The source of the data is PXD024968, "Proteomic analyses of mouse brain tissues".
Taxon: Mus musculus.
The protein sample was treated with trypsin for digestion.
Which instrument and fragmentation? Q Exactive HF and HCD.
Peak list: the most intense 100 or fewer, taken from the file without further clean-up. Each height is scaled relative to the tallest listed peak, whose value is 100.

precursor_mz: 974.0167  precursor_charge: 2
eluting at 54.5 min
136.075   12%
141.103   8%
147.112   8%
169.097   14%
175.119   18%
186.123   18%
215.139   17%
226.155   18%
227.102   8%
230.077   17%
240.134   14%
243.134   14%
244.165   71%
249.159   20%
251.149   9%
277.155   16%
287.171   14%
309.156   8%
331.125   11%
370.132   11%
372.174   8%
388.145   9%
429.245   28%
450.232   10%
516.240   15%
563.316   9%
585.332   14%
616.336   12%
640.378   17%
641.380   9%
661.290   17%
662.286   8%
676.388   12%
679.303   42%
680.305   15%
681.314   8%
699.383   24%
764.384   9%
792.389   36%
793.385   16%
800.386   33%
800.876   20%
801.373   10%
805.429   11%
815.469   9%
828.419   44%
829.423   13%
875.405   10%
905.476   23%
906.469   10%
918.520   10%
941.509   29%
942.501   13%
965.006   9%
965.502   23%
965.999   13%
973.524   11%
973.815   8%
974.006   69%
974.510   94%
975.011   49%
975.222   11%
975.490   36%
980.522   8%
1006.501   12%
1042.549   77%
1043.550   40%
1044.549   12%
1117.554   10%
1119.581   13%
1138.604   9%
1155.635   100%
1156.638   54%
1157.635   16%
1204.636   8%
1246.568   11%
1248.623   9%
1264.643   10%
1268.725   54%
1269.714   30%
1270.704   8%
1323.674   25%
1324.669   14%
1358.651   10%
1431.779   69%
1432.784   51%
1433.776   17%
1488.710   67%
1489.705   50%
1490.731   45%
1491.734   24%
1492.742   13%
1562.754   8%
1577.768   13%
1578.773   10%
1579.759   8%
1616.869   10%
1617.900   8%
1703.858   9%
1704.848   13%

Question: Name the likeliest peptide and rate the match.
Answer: {"NDTGKYILTIENGVGQPK": 0.99}

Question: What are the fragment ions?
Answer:
  136.075 imm Y
  147.112 y1
  186.123 int(GK)
  215.139 int(LT)
  226.155 y2-H2O
  230.077 b2
  243.134 int(IE)
  244.165 y2
  249.159 int(YI-CO)
  277.155 int(YI)
  287.171 int(TGK)
  331.125 b3
  370.132 b4-H2O
  388.145 b4
  429.245 y4
  450.232 int(TGKY)
  516.240 b5
  585.332 y6
  661.290 b6-H2O
  679.303 b6
  680.305 b6 iso1
  681.314 b6 iso2
  699.383 y7
  792.389 b7
  793.385 b7 iso1
  828.419 y8
  829.423 y8 iso1
  905.476 b8
  941.509 y9
  965.006 precursor-H2O^2
  965.502 precursor-NH3^2
  965.999 precursor-NH3^2 iso1
  974.006 precursor^2
  974.510 precursor^2 iso1
  975.011 precursor^2 iso2
  1042.549 y10
  1043.550 y10 iso1
  1044.549 y10 iso2
  1138.604 y11-NH3
  1155.635 y11
  1156.638 y11 iso1
  1157.635 y11 iso2
  1268.725 y12
  1431.779 y13
  1432.784 y13 iso1
  1433.776 y13 iso2
  1703.858 b16
  1704.848 b16 iso1

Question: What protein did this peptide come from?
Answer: Titin (Ttn, A2ASS6), residues 29126 to 29143.

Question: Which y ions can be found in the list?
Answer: y1, y2, y4, y6, y7, y8, y9, y10, y11, y12 and y13.